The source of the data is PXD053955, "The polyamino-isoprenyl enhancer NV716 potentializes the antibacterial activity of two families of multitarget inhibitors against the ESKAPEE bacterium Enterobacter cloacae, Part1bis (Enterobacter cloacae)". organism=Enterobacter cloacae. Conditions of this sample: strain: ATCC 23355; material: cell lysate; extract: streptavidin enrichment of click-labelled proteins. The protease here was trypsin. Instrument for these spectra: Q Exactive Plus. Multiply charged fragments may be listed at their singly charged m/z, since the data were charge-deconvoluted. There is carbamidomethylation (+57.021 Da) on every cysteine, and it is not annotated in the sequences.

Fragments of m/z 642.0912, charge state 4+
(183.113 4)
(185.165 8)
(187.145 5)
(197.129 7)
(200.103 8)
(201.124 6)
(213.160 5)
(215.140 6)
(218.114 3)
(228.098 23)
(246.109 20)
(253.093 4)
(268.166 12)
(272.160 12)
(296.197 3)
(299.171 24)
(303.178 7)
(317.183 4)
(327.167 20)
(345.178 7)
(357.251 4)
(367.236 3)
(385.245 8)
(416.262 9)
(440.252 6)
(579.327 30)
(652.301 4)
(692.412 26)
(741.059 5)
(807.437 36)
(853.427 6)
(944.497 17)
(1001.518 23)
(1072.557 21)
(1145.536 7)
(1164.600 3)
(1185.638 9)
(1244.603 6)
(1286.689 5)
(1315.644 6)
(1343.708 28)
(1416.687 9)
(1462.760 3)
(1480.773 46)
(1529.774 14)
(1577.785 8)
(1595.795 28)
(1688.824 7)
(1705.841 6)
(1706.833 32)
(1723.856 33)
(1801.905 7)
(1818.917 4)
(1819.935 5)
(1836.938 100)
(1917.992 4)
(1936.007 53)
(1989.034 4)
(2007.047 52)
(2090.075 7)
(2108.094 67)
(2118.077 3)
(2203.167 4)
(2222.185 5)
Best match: SGTVLTAVLQDHGTLAGHDIYIAGR, probability 0.99
Modified residues: none
Calculated mass: 2564.3347 Da
Intensity explained: 87%
Cleavages seen: 20 of 24
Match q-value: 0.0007
Measured neutral mass: 2564.336 Da
Peak annotations: int TV-H2O (183.113) | int VL-CO (185.165) | int LT-CO (187.145) | int LT-H2O (197.129) | int TV (201.124) | int VL (213.160) | int LT (215.140) | a3 (218.114) | b3-H2O (228.098) | b3 (246.109) | int DH (253.093) | int TAV (272.160) | y3 (303.178) | a4 (317.183) | b4-H2O (327.167) | b4 (345.178) | int VLTA (385.245) | y4 (416.262) | b5-H2O (440.252) | y5 (579.327) | y6 (692.412) | y21(3+) (741.059) | y7 (807.437) | y16-H2O(2+) (853.427) | y8 (944.497) | y9 (1001.518) | y10 (1072.557) | y11 (1185.638) | y12 (1286.689) | y13 (1343.708) | y14-H2O (1462.760) | y14 (1480.773) | y15-H2O (1577.785) | y15 (1595.795) | y16-H2O (1705.841) | y16-NH3 (1706.833) | y16 (1723.856) | y17-H2O (1818.917) | y17-H2O M+1 (1819.935) | y17 (1836.938) | y18-H2O (1917.992) | y18 (1936.007) | y19-H2O (1989.034) | y19 (2007.047) | y20-H2O (2090.075) | y20 (2108.094) | y21-H2O (2203.167)